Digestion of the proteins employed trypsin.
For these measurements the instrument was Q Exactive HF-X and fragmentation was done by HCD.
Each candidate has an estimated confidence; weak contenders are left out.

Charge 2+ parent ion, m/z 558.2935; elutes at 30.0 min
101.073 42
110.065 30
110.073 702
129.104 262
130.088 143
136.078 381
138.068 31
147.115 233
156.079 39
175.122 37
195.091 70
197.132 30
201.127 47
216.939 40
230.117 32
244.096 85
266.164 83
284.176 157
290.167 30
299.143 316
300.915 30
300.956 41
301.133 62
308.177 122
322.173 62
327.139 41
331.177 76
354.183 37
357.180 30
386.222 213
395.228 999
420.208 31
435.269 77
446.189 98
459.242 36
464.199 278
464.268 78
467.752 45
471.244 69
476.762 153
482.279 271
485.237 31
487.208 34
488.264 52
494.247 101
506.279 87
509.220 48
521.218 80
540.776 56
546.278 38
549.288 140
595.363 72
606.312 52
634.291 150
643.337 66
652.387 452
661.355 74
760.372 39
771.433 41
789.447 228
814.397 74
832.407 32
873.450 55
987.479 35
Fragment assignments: y1 at 147.115, y2 at 284.176, y4 at 482.279, y5 at 595.363, y6 at 652.387, y7 at 789.447, y7(2+) at 395.228, y8(2+) at 476.762, b2 at 327.139, b3 at 464.199, b4 at 521.218, b7 at 832.407, b8(2+) at 485.237, y1-H2O at 129.104, y1-NH3 at 130.088, y2-H2O at 266.164, y4-H2O at 464.268, y7-H2O at 771.433, y7-H2O(2+) at 386.222, y8-H2O(2+) at 467.752, b3-H2O at 446.189, b6-H2O(2+) at 357.180, b7-H2O at 814.397, a2 at 299.143, p-H2O(2+) at 549.288, internal-HG at 195.091, internal-YH at 301.133, internal-HGL at 308.177, internal-YHGL at 471.244, H immonium at 110.073, Y immonium at 136.078
Suggested sequence: YYHGLPTHK (99%)
Modified residues: none | Formula: C53H74N14O13 | Theoretical neutral mass: 1114.5560 Da | Explained intensity: 78% | Observed mass: 1114.572 Da | Termini: one end was not made by the enzyme | Order not shown by the fragments: P6-T7